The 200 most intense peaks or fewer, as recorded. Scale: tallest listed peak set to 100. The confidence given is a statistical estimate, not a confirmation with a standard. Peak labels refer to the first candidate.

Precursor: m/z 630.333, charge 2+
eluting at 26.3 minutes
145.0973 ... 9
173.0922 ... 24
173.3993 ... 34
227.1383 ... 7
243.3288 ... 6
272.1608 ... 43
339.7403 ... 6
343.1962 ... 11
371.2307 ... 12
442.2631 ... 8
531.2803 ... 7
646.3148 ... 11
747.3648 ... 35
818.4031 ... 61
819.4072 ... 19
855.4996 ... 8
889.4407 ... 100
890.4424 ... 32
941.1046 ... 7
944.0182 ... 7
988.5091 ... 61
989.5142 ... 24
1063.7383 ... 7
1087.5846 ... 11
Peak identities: 145.10: a2, 173.09: b2, 272.16: b3, 343.20: VAAT internal, 371.23: b4, 442.26: b5, 646.31: y5, 747.36: y6, 818.40: y7, 819.41: y7 isotope, 889.44: y8, 890.44: y8 isotope, 988.51: y9, 989.51: y9 isotope, 1087.58: y10
Possible identities:
1. TAVVAATDNEIR (prob. 0.99)
Molecular formula: C52H90N16O20 | Calculated monoisotopic mass: 1258.6517 Da | Observed mass: 1258.651 Da | Cleavage: one end was not made by the enzyme

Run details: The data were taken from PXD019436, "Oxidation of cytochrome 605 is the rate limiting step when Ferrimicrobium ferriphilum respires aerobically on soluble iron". The sample was obtained from Ferrimicrobium acidiphilum DSM 19497. The sample: run type: fraction series; strain: DSM 19497; material: cells; fraction: basic reverse phase fraction 02. Enzyme: trypsin. Instrument: Orbitrap Fusion (fragmentation by HCD).